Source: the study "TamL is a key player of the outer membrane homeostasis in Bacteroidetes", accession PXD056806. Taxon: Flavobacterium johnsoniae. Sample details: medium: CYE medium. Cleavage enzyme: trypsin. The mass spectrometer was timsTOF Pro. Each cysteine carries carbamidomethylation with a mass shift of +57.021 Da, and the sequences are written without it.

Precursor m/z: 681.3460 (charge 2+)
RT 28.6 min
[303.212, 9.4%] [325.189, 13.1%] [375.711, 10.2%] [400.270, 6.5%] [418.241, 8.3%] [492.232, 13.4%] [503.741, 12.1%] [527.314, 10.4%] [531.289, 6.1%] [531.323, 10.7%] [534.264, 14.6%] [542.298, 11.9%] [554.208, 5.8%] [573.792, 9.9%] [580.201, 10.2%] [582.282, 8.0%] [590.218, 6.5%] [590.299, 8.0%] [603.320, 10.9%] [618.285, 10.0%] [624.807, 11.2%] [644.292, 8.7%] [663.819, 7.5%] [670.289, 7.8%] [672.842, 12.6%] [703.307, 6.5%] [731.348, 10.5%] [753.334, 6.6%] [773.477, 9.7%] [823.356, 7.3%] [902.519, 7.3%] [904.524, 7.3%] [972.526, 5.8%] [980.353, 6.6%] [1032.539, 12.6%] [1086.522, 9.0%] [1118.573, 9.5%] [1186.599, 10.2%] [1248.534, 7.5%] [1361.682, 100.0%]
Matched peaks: y2 +RK 303.212, y3 +D 418.241, y4 +L 531.323, y8 1032.539, y9++ +N 573.792, b6 590.218, b7 +L 703.307, y10-NH3 1186.599, prec-NH3++ 672.842, prec 1361.682
Possible peptides: {"GTGNMELQLDRK": "99%"}
Chemical formula: C55H96N18O20S; Precursor error: +0.4 ppm; Intensity explained: 41%; Bonds covered: 7 of 11; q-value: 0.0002; Protein's organism: Flavobacterium johnsoniae; Residues whose order the peaks leave open: G1-G3, M5-E6, R11-K12